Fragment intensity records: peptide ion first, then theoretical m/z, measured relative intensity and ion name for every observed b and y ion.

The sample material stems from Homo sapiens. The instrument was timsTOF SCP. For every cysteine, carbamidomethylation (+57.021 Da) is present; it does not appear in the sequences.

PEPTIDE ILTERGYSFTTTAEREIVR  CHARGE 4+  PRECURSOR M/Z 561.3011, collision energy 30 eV
[227.175,36] (b2); [336.711,52] (y5^2); [387.271,32] (y3); [401.233,100] (y6^2); [487.275,54] (y8^2); [516.314,49] (y4)
[534.280,26] (b9^2); [537.799,56] (y9^2); [588.323,40] (y10^2); [613.367,41] (b5); [661.857,45] (y11^2); [672.415,51] (y5)
[705.373,65] (y12^2); [721.370,9] (b13^2); [815.415,48] (y14^2); [833.452,17] (b7); [872.495,40] (y7); [920.484,17] (b8)

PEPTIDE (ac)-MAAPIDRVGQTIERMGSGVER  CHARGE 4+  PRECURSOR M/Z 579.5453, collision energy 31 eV
[460.251,35] (y4); [477.247,36] (b9^2); [510.748,67] (y9^2); [526.269,47] (b5); [541.277,47] (b10^2); [547.283,43] (y5)
[567.290,45] (y10^2); [604.305,57] (y6); [617.814,100] (y11^2); [641.296,75] (b6); [648.342,55] (b12^2); [681.843,73] (y12^2)
[710.354,60] (y13^2); [712.864,62] (b13^2); [735.345,61] (y7); [1362.679,43] (y12)

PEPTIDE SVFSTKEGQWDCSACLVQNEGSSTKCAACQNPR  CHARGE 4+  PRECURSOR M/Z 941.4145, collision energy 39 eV
[334.176,48] (b3); [373.174,39] (y6^2); [386.215,18] (y3); [421.208,44] (b4); [514.273,54] (y4); [522.256,9] (b5)
[552.755,51] (y9^2); [603.279,49] (y10^2); [633.293,57] (b11^2); [646.795,46] (y11^2); [650.351,47] (b6); [674.304,13] (y5)
[690.311,21] (y12^2); [713.309,47] (b12^2); [718.822,17] (y13^2); [745.341,32] (y6); [756.825,42] (b13^2); [783.343,74] (y14^2)
[816.378,43] (y7); [836.415,57] (b8); [840.365,46] (y15^2); [872.359,45] (b15^2); [904.394,100] (y16^2); [928.901,18] (b16^2)
[953.928,46] (y17^2); [964.473,29] (b9); [976.409,32] (y8); [978.435,43] (b17^2); [1010.470,50] (y18^2); [1150.553,6] (b10)
[1265.580,33] (b11); [1307.049,27] (y23^2)

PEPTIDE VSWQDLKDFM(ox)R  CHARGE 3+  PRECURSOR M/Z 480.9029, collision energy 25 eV
[356.676,99] (y5^2); [413.218,100] (y6^2); [469.223,69] (y3); [534.761,76] (y8^2); [584.250,71] (y4); [627.800,75] (y9^2)
[671.316,62] (y10^2); [712.345,45] (y5); [825.429,33] (y6); [940.456,45] (y7)

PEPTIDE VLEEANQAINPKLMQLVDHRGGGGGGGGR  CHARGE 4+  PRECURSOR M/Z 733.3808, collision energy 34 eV
[213.160,95] (b2); [342.202,67] (b3); [394.200,73] (y10^2); [403.205,20] (y5); [462.729,50] (y11^2); [471.245,23] (b4)
[520.242,37] (y12^2); [631.291,35] (y9); [656.325,100] (b6); [690.348,52] (y15^2); [876.458,61] (y18^2); [924.451,16] (y11)
[968.505,34] (b9)

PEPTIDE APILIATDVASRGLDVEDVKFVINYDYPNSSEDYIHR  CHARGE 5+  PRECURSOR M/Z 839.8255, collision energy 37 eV
[282.181,41] (b3); [312.178,50] (y2); [395.265,39] (b4); [460.217,32] (y7^2); [503.733,64] (y8^2); [508.349,69] (b5)
[579.386,18] (b6); [588.325,26] (y4); [604.854,43] (b12^2); [609.281,100] (y10^2); [680.434,40] (b7); [690.813,66] (y11^2)
[703.352,54] (y5); [748.326,28] (y12^2); [795.461,38] (b8); [796.954,58] (b16^2); [832.395,38] (y6); [894.529,32] (b9)
[918.989,69] (b18^2); [1006.459,13] (y8); [1032.570,38] (b20^2); [1217.555,15] (y10)

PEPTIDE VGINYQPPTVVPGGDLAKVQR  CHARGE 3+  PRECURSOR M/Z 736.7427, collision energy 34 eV
[270.181,25] (b3); [301.193,15] (y5^2); [357.735,12] (y6^2); [384.224,53] (b4); [402.246,24] (y3); [472.270,36] (y9^2)
[520.796,59] (y10^2); [530.341,8] (y4); [547.287,23] (b5); [570.330,20] (y11^2); [601.378,25] (y5); [619.864,17] (y12^2)
[670.388,6] (y13^2); [675.346,44] (b6); [714.462,29] (y6); [718.915,21] (y14^2); [767.441,100] (y15^2); [772.399,23] (b7)
[829.489,4] (y7); [831.470,24] (y16^2); [869.452,9] (b8); [886.510,9] (y8); [913.002,19] (y17^2); [943.532,9] (y9)
[953.525,20] (b19^2); [970.499,20] (b9); [1040.585,12] (y10); [1069.568,10] (b10); [1139.653,8] (y11); [1238.722,9] (y12)

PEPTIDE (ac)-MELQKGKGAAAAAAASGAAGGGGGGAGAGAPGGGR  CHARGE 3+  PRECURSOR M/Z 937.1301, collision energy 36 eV
[303.101,70] (b2); [416.185,32] (b3); [443.236,51] (y5); [493.260,22] (b9^2); [514.273,80] (y6); [544.244,65] (b4)
[556.763,42] (y16^2); [571.295,41] (y7); [642.332,47] (y8); [670.853,63] (b14^2); [699.353,62] (y9); [699.827,42] (y20^2)
[706.372,51] (b15^2); [735.346,50] (y21^2); [749.888,100] (b16^2); [770.390,33] (y10); [813.917,63] (b18^2); [827.412,34] (y11)
[849.436,42] (b19^2); [941.455,20] (y13); [998.476,32] (y14); [1020.500,45] (b25^2); [1055.498,19] (y15); [1112.519,22] (y16)
[1183.556,33] (y17); [1184.077,28] (b30^2); [1340.699,39] (b14)